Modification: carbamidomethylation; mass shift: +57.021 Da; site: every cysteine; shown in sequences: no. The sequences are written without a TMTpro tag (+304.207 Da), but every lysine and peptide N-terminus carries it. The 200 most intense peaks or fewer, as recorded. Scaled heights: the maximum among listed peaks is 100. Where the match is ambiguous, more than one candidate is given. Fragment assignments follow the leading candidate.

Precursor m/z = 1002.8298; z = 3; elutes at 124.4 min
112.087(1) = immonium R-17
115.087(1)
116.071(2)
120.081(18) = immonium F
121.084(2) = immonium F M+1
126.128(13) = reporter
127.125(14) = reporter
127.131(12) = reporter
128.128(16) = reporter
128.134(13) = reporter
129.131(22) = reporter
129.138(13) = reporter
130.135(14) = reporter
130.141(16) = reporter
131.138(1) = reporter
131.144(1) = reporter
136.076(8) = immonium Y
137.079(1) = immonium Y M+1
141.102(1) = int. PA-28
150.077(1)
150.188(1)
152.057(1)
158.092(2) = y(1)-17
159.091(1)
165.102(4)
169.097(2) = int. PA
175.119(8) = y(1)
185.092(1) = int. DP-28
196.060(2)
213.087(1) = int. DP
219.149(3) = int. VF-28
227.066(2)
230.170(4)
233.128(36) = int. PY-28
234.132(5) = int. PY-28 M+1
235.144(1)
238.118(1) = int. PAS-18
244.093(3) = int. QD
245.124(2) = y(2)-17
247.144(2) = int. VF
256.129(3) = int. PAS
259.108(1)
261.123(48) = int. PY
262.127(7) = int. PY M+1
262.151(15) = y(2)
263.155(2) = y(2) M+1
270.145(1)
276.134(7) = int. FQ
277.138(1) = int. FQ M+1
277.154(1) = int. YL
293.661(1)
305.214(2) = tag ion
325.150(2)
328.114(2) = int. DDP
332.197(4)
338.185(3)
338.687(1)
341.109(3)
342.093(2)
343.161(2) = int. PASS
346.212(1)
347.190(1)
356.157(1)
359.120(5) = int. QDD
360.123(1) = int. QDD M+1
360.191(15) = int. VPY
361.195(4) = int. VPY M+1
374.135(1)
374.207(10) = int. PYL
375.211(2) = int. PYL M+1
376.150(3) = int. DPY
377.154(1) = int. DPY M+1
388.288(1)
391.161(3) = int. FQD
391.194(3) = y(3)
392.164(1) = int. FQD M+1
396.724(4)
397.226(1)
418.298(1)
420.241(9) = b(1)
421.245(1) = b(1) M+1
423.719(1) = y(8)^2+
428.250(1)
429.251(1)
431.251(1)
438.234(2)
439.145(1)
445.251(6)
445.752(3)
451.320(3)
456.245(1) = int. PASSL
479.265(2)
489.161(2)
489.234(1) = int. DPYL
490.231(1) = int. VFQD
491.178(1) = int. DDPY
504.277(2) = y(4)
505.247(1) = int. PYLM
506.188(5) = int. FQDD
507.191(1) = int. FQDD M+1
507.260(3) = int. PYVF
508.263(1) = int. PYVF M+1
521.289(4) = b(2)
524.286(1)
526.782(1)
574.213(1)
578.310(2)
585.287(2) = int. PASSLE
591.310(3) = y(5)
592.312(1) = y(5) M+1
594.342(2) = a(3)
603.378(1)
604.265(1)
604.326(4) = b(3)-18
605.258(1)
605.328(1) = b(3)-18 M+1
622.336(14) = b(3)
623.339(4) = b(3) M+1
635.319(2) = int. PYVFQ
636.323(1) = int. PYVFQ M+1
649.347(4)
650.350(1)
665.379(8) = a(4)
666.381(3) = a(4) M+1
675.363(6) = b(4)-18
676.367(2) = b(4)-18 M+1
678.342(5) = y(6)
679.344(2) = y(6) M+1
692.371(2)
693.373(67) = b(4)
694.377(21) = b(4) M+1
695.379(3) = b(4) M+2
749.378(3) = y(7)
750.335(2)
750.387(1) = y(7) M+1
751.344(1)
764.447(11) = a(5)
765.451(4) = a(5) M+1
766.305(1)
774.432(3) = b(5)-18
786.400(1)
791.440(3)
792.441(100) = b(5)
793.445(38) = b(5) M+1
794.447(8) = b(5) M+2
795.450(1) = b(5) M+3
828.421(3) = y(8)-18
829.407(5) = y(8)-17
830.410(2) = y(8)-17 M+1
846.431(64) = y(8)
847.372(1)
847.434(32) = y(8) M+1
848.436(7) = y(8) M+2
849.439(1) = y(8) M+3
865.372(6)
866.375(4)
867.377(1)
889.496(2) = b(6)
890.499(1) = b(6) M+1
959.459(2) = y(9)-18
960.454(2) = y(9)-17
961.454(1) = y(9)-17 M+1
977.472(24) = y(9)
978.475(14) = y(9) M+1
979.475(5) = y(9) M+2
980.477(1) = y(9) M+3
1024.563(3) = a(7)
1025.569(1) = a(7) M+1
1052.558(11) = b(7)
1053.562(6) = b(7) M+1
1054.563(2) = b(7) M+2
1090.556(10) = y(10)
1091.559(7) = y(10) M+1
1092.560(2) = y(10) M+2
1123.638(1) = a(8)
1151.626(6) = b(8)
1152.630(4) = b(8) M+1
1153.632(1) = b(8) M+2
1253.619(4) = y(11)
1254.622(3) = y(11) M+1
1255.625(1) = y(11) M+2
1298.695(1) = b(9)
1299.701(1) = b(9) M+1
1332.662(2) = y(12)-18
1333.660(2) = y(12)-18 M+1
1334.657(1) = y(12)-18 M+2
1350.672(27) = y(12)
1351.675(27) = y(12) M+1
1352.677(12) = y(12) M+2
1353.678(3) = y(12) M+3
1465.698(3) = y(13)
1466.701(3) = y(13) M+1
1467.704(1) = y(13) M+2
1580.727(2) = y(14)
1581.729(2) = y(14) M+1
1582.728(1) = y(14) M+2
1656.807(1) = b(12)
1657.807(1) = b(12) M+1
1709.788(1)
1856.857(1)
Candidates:
  DTTAVPYVFQDDPYLMPASSLESR (prob. 0.99)
Modifications: only the fixed ones
Formula: C128[13C]7H205N29[15N]2O44S
Calculated monoisotopic mass: 3005.4653 Da
Matched intensity: 91%
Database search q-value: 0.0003
Protein's organism: Homo sapiens

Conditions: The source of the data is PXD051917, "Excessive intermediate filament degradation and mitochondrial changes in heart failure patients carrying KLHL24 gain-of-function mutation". Material from Homo sapiens was analysed. Enzyme: trypsin. Mass spectrometer: Orbitrap Exploris 480. Fragmentation method: HCD.